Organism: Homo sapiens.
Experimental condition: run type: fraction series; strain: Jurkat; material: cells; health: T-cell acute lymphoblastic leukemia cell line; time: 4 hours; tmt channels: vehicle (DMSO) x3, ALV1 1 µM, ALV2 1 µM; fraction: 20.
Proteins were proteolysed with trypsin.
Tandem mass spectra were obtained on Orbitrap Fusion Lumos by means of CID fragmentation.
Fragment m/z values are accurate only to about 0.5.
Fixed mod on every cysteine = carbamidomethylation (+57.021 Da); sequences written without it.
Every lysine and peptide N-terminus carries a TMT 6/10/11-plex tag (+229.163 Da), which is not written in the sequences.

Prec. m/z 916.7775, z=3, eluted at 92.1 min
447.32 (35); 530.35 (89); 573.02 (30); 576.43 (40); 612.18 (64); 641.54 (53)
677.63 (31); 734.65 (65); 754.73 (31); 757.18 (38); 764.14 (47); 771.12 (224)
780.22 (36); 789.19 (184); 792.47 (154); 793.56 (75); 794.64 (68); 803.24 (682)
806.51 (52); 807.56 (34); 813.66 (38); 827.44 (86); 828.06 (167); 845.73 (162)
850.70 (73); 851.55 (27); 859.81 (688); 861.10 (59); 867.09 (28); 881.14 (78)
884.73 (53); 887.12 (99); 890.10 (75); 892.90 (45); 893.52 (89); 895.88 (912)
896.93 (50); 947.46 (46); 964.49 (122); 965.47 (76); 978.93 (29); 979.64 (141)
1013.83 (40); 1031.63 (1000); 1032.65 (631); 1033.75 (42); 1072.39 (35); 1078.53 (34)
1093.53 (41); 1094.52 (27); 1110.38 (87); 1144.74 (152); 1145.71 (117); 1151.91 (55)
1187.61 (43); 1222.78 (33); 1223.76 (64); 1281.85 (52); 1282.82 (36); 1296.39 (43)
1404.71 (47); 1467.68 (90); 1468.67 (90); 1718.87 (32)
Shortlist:
1. NADFDGDEM[+15.9949]NLHLPQTEEAK (confidence 99%)
Elemental formula: C111[13C]8H184N28[15N]2O42S | Calculated monoisotopic mass: 2747.3114 Da | Share of listed intensity explained: 56% | Backbone bonds with an ion: 10 of 19 | Source protein: DNA-directed RNA polymerase III subunit RPC1 (POLR3A, O14802) | Residues: 497-516 | Neutral mass: 2747.311 Da | Termini: one end was not made by the enzyme
What each peak is: 447.32: y2, 576.43: y3, 806.51: y5, 1031.63: y7, 1144.74: y8, 573.02: y8²⁺, 1281.85: y9, 641.54: y9²⁺, 1110.38: y17²⁺, 530.35: b3, 792.47: b5, 964.49: b7, 1093.53: b8, 1467.68: b11, 803.24: b12²⁺, 859.81: b13²⁺, 947.46: b7-NH3, 793.56: b5 13C, 807.56: y5 13C, 965.47: b7 13C, 1032.65: y7 13C, 1094.52: b8 13C, 1145.71: y8 13C, 1282.82: y9 13C, 1468.67: b11 13C